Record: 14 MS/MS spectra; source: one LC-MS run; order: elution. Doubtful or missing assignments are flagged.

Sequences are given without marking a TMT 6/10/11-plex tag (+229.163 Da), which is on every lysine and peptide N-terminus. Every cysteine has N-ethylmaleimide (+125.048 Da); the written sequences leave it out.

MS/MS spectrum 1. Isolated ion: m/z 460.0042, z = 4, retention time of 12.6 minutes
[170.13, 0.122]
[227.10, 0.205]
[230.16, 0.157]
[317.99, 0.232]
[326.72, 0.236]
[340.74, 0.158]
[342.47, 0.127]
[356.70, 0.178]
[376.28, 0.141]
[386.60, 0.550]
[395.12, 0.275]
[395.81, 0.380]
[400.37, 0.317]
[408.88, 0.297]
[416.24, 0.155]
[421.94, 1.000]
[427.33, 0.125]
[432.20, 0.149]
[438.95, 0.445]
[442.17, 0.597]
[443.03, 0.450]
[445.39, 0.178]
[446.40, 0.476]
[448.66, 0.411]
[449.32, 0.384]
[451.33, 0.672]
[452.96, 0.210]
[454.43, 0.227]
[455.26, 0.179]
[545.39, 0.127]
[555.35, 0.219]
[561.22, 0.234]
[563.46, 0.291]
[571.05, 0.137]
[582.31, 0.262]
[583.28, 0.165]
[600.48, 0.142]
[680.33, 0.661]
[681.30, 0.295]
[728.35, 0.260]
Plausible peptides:
- RNVLSDSRPASYSR [95%]
Elemental formula: C74[13C]4H130N25[15N]O25
Fragment matches: y6 (680.33) | b5++ (400.37) | y6 M+1 (681.30) | y10++ (563.46) | b3-NH3 (582.31) | b4++ (356.70)

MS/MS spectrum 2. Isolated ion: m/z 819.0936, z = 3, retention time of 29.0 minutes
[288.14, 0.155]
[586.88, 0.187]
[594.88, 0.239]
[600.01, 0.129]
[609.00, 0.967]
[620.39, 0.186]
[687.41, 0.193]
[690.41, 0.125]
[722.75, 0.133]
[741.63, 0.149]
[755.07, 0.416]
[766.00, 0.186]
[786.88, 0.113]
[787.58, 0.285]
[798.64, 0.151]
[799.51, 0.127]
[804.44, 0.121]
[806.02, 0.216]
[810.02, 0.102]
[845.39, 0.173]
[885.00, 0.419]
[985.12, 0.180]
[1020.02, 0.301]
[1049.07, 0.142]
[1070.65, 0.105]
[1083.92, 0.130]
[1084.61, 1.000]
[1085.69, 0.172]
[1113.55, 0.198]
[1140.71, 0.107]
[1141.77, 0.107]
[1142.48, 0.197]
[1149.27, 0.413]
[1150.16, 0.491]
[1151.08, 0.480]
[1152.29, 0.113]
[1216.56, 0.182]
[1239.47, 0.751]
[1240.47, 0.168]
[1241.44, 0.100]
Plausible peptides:
- EQAEATKPPAEACEELR [99%]
Elemental formula: C99[13C]8H173N25[15N]2O36S
Fragment matches: b15++ (1084.61) | b7++ (609.00) | y10 (1239.47) | y13++ (885.00) | b14++ (1020.02) | b11++ (806.02) | y9 (1142.48) | b4 (687.41) | y10++ (620.39) | b7 (1216.56) | y15++ (985.12) | y6 (845.39) | y10 M+1 (1240.47) | y2 (288.14) | b10++ (741.63) | y16++ (1049.07)

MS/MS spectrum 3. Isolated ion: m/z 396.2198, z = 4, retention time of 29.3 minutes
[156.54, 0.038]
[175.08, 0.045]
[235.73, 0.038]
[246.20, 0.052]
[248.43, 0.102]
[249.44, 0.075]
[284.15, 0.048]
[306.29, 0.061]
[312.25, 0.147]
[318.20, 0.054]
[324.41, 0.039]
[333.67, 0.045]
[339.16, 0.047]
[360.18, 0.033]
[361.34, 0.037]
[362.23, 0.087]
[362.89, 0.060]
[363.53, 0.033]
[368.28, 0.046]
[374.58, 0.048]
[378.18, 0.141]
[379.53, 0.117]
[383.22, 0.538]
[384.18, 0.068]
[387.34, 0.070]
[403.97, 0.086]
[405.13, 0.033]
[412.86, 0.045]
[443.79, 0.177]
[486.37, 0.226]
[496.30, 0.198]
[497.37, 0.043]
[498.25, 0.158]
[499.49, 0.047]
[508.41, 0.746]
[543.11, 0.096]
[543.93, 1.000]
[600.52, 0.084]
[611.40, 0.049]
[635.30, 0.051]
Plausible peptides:
- MHLFQEAIAHR [99%]
Elemental formula: C68[13C]4H113N20[15N]O17S
Fragment matches: b7++ (543.93) | b6++ (508.41) | y3 (383.22) | y8++ (486.37) | y4 (496.30) | b5++ (443.79) | b2 (498.25) | y2 (312.25) | y9++ (543.11) | y9+++ (362.23) | y7-H2O++ (403.97) | b8++ (600.52) | y3 M+1 (384.18) | y5++ (284.15) | y1 (175.08) | y7++ (412.86) | y4 M+1 (497.37) | b1 (361.34)

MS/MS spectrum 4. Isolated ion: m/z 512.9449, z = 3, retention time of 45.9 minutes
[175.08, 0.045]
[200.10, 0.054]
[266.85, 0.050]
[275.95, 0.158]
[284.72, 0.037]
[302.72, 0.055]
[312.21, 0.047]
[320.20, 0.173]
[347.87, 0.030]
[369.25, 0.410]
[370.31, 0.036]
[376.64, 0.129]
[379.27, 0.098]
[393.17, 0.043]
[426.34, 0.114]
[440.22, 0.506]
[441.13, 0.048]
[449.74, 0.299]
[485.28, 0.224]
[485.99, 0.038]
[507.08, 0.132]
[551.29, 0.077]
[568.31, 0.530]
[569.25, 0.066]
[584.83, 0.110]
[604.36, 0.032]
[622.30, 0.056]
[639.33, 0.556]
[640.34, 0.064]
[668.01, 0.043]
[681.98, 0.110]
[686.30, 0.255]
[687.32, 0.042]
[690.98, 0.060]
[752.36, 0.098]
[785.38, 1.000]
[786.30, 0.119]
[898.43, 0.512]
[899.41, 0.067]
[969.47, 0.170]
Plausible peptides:
- LCDVLAQAGHR [99%]
Elemental formula: C63[13C]4H110N19[15N]O19S
Fragment matches: b4 (785.38) | y6 (639.33) | y5 (568.31) | b5 (898.43) | y4 (440.22) | y3 (369.25) | b5++ (449.74) | b3 (686.30) | b6++ (485.28) | y6++ (320.20) | b6 (969.47) | prec-H2O+++ (507.08) | y7++ (376.64) | b4 M+1 (786.30) | y8++ (426.34) | b10++ (681.98) | b8++ (584.83) | y7 (752.36) | y5-NH3 (551.29) | b5 M+1 (899.41) | y5 M+1 (569.25) | y6 M+1 (640.34) | y6-NH3 (622.30) | y4 M+1 (441.13) | y2 (312.21) | y1 (175.08) | b3 M+1 (687.32) | y3 M+1 (370.31) | b9-H2O++ (604.36)

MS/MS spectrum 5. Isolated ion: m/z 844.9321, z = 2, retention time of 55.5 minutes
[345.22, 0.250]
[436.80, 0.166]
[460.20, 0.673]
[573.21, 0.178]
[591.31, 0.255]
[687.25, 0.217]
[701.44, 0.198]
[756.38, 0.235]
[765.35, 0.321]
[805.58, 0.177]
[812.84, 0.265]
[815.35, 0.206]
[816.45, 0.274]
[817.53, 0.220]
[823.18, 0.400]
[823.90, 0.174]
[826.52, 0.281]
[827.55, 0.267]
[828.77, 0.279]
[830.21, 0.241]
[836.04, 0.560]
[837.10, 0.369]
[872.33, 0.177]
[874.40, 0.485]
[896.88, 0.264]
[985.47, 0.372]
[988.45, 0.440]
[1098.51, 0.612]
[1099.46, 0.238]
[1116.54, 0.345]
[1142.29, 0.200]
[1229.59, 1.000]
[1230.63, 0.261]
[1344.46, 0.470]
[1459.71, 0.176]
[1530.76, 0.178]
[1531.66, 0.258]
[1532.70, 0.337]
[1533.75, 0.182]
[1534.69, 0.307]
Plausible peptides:
- DDLQNGLLSTCR [99%]
Elemental formula: C67[13C]4H118N19[15N]O25S
Fragment matches: y10 (1229.59) | b2 (460.20) | b8 (1098.51) | prec-H2O++ (836.04) | y7 (874.40) | y11 (1344.46) | y8 (988.45) | b7 (985.47) | y9 (1116.54) | y10 M+1 (1230.63) | y4 (591.31) | b1 (345.22) | y5-NH3 (687.25) | b5 (815.35) | b4 (701.44) | b3 or y4-H2O (573.21) | b6 (872.33)

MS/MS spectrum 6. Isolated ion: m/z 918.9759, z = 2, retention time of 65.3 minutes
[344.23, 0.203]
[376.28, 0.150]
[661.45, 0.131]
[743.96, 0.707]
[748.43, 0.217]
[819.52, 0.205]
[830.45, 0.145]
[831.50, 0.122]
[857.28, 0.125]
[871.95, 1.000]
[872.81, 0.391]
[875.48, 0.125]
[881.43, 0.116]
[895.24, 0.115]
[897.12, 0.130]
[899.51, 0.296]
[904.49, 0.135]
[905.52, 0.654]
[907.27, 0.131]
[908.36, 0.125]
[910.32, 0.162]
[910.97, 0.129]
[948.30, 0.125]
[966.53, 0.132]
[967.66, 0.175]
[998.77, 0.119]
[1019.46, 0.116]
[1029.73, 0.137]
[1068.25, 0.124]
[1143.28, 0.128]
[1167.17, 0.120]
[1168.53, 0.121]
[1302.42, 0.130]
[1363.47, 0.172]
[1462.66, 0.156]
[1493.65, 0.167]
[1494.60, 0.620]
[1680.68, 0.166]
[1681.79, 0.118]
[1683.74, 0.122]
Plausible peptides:
- NPCAMFASGEVK [90%]
Elemental formula: C75[13C]8H131N17[15N]2O23S2
Fragment matches: y5 (748.43) | y6 (819.52) | b1 (344.23) | y11 (1493.65) | y1 (376.28) | y7 (966.53) | y4 (661.45) | y9 (1168.53)

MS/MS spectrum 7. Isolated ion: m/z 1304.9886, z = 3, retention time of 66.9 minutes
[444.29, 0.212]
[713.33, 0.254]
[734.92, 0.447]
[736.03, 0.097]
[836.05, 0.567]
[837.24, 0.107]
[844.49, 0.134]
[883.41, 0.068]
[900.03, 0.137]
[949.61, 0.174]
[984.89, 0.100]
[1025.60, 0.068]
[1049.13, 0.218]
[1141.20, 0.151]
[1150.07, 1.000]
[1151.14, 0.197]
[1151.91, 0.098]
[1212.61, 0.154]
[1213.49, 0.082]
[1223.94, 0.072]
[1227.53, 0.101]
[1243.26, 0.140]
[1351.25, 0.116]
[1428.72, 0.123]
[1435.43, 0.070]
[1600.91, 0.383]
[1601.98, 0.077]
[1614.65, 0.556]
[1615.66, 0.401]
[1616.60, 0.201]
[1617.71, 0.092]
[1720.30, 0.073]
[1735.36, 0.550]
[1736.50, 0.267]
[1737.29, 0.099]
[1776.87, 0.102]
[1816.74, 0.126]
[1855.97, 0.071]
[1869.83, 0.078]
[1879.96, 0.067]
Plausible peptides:
- VDGPDVALKDSDQVAQSDGEESPAAEEQLLGER [99%]
Elemental formula: C158[13C]8H268N42[15N]2O64
Fragment matches: b18++ (1150.07) | b12++ (836.05) | y15 (1614.65) | y31++ (1735.36) | b10++ (734.92) | y15 M+1 (1615.66) | y28++ (1600.91) | b5 (713.33) | b16++ or y20-H2O++ (1049.13) | b2 (444.29) | b14++ (949.61) | y11 (1212.61) | b18-H2O++ (1141.20) | b20++ (1243.26) | b13++ or y17-H2O++ (900.03) | y7 (844.49) | y17 (1816.74) | y13 (1428.72) | b22++ (1351.25) | b30++ (1776.87) | b15++ (984.89) | y11 M+1 (1213.49) | b32++ (1869.83) | b29++ (1720.30) | b24++ (1435.43) | b7 (883.41) | b14-H2O (1879.96)

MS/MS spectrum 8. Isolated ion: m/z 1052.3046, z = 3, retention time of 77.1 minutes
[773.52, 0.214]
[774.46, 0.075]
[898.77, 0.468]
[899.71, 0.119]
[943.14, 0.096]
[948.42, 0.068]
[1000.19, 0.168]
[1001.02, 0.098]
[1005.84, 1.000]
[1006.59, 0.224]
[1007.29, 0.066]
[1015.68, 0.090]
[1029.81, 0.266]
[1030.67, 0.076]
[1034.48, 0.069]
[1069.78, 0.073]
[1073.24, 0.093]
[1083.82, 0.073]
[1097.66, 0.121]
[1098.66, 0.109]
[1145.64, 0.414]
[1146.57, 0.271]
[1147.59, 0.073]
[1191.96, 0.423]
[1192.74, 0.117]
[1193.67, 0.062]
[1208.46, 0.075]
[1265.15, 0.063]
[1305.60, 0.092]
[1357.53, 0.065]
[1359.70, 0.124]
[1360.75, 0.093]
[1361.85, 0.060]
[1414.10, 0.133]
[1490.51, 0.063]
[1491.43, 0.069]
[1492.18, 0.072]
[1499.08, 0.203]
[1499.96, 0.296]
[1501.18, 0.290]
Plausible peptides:
- VLNALKPEKDVDGVTDINLGK [99%]
Elemental formula: C130[13C]16H248N30[15N]4O41
Fragment matches: b12++ (1005.84) | b10++ (898.77) | b16++ (1191.96) | y9 (1145.64) | y9 M+1 (1146.57) | y15++ (1029.81) | y5 (773.52) | y20++ (1414.10) | y11 (1359.70) | b6 (1097.66) | y20+++ (943.14) | y11 M+1 (1360.75) | b18++ or b8-H2O (1305.60) | y16++ (1208.46) | y5 M+1 (774.46) | b14++ (1083.82) | a6 (1069.78) | b13++ (1034.48) | b11++ (948.42) | y19++ (1357.53)

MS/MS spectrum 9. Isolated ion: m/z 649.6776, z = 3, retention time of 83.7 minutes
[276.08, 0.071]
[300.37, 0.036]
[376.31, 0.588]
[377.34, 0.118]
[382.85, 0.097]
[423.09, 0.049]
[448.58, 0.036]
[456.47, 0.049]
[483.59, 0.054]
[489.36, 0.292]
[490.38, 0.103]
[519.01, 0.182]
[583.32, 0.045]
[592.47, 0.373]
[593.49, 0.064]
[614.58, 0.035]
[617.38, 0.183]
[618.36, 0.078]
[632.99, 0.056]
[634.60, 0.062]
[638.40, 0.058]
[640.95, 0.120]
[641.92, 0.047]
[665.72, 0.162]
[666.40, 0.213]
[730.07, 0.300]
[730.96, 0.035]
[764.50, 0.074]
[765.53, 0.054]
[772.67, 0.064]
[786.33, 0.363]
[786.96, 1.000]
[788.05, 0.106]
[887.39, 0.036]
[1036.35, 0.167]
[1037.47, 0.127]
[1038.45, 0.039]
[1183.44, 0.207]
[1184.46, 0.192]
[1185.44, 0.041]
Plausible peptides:
- YCTQDAFFQIK [99%]
Elemental formula: C85[13C]8H137N17[15N]2O24S
Fragment matches: y1 (376.31) | b7++ (592.47) | b10++ (786.33) | b9++ (730.07) | y2 (489.36) | b7 (1183.44) | b7 M+1 (1184.46) | y3 (617.38) | b6++ (519.01) | b6 (1036.35) | b8++ (665.72) | b6 M+1 (1037.47) | y1 M+1 (377.34) | y2 M+1 (490.38) | y4++ (382.85) | y3 M+1 (618.36) | y4 (764.50) | y5++ (456.47) | b7-H2O++ (583.32)

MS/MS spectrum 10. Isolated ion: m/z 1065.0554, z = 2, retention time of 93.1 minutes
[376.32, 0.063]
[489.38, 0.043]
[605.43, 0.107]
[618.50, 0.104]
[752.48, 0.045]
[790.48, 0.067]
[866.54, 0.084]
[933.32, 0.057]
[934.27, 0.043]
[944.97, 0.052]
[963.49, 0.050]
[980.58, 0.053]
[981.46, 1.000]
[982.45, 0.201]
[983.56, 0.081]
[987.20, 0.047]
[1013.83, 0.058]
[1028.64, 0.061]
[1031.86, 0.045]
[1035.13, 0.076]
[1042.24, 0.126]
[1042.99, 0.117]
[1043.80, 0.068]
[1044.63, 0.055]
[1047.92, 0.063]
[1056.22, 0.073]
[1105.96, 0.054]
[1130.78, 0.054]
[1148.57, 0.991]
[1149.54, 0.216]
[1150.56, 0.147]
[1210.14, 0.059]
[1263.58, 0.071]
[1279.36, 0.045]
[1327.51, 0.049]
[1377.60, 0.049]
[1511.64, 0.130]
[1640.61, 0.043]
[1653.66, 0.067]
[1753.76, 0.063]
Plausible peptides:
- FVEFNDPNFGDELK [99%]
Elemental formula: C93[13C]8H147N19[15N]2O29
Fragment matches: b6 (981.46) | y8 (1148.57) | y8 M+1 (1149.54) | b6 M+1 (982.45) | b11 (1511.64) | b3 (605.43) | y3 (618.50) | b5 (866.54) | prec-H2O++ (1056.22) | y9 (1263.58) | y12 (1653.66) | y5 (790.48) | b13 (1753.76) | y1 (376.32) | b6-H2O (963.49) | y10 (1377.60) | b4 (752.48) | b12 (1640.61) | y2 (489.38)

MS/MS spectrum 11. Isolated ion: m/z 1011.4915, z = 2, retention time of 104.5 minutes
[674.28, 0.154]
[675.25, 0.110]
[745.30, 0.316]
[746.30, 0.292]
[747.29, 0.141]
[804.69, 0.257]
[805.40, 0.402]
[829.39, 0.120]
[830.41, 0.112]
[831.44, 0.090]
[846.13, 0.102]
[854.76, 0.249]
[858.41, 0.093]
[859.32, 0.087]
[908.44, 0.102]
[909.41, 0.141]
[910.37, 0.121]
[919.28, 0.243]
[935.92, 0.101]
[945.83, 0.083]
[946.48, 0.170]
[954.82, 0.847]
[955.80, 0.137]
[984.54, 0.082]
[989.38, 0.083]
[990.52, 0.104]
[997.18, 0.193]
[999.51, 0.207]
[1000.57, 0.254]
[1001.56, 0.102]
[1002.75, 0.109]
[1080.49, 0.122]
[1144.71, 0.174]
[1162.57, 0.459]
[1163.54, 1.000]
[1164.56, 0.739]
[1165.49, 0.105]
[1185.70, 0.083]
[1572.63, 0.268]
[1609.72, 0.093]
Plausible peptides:
- GYPSEFATYLNFCR [60%]
Fragment matches: b5-H2O (745.30) | y12 (1572.63) | prec-H2O++ (1002.75)

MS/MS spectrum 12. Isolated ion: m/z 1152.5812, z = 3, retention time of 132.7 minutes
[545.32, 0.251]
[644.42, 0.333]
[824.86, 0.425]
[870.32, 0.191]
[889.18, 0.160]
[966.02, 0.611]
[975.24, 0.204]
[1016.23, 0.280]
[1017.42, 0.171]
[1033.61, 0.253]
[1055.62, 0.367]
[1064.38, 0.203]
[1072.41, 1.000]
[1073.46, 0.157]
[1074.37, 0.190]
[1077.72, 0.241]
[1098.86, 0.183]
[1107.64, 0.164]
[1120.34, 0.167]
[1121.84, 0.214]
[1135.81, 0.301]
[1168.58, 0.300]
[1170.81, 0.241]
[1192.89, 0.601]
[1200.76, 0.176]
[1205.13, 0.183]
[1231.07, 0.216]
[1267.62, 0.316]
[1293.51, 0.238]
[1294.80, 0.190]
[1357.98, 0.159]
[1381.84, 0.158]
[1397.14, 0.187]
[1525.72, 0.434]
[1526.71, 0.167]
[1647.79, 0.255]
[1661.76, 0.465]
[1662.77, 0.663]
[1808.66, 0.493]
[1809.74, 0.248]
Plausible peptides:
- DSEGLCIPCQPGEPGLLVGQINQQDPLR [90%]
Elemental formula: C146[13C]4H240N39[15N]O49S2
Fragment matches: b7 (1072.41) | y18++ (966.02) | y21++ (1192.89) | b13 (1808.66) | b12-H2O (1661.76) | b10 (1525.72) | y15++ (824.86) | y11 (1267.62) | y10 (1168.58) | y15 (1647.79) | b13 M+1 (1809.74) | b21++ (1293.51) | y7 (870.32) | b10 M+1 (1526.71) | y16++ (889.18) | b7 M+1 (1073.46)

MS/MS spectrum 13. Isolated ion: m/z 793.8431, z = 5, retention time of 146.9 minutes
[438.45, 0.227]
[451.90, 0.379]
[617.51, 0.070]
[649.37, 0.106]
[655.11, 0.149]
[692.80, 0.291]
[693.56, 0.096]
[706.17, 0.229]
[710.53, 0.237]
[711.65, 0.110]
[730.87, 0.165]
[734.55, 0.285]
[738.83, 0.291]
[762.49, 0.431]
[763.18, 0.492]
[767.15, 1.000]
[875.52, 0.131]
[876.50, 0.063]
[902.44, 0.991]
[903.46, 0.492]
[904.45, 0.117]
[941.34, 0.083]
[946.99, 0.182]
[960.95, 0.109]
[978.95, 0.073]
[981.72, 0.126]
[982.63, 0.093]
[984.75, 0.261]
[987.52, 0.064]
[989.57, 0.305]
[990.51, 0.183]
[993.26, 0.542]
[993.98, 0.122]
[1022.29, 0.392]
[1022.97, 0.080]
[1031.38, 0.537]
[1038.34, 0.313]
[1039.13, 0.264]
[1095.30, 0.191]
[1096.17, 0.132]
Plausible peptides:
- NFSAIINPPQACILAIGASEDKLIPADNEK [90%]
Elemental formula: C169[13C]12H293N40[15N]3O53S
Fragment matches: y6 (902.44) | y23+++ (993.26) | y6 M+1 (903.46) | b5 (762.49) | y6++ (451.90) | b7 (989.57) | y4 (734.55) | y16+++ (710.53) | b6++ (438.45) | b7 M+1 (990.51) | b6 (875.52) | b4 (649.37) | b6 M+1 (876.50)

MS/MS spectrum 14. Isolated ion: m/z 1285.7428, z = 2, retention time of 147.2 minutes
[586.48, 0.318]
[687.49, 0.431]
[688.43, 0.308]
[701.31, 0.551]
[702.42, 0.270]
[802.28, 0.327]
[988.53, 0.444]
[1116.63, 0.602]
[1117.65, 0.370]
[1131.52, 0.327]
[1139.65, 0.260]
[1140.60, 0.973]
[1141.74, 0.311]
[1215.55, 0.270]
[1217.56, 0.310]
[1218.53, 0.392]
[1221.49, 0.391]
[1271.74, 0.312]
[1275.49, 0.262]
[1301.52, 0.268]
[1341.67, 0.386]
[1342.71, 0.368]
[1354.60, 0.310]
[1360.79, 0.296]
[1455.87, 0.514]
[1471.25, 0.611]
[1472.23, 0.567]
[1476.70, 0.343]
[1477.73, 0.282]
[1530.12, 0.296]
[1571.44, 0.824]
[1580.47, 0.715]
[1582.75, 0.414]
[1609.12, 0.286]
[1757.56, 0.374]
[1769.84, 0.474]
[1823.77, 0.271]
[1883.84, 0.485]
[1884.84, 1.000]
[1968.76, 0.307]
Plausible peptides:
- ILQEAQNLMALTNVDTPLK [90%]
Elemental formula: C108[13C]8H198N26[15N]2O34S
Fragment matches: y8 (1116.63) | b15 (1883.84) | y4 (687.49) | b10 (1341.67) | y8 M+1 (1117.65) | b10 M+1 (1342.71) | y5 (802.28) | y3 (586.48) | b8 (1139.65)

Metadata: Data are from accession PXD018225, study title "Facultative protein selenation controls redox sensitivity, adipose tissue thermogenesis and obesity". This sample is of Mus musculus origin. Digest: trypsin. Data were collected with CID fragmentation on LTQ Orbitrap Velos. Fragments were measured at unit resolution, so match them within 0.5 m/z.